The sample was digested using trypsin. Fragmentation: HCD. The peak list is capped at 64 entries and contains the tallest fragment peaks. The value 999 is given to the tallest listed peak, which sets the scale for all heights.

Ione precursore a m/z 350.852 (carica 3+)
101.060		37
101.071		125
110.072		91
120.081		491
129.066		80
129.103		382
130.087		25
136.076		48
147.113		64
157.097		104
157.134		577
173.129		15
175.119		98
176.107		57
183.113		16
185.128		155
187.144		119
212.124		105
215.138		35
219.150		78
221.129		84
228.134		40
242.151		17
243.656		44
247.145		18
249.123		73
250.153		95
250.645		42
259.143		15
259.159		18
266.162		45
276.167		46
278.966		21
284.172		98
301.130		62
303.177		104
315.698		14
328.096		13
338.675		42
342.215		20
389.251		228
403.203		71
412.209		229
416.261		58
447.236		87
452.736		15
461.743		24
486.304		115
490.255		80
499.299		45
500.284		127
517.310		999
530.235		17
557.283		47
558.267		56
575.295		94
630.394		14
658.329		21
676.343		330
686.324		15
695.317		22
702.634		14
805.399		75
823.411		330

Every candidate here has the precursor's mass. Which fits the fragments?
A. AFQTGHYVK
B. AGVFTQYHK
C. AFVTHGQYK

Chosen: B (AGVFTQYHK). Ion types: b and y; matched: 2 for A, 12 for B and 2 for C.

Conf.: 0.99
Ions assigned: 147.113 = y1; 284.172 = y2; 447.236 = y3; 575.295 = y4; 676.343 = y5; 338.675 = y5^2; 823.411 = y6; 412.209 = y6^2; 461.743 = y7^2; 490.255 = y8^2; 129.066 = b2; 228.134 = b3; 129.103 = y1-H2O; 130.087 = y1-NH3; 266.162 = y2-H2O; 557.283 = y4-H2O; 558.267 = y4-NH3; 658.329 = y5-H2O; 805.399 = y6-H2O; 403.203 = y6-H2O^2; 452.736 = y7-H2O^2; 101.071 = a2; 530.235 = int TQYH; 110.072 = imm(H); 120.081 = imm(F); 136.076 = imm(Y)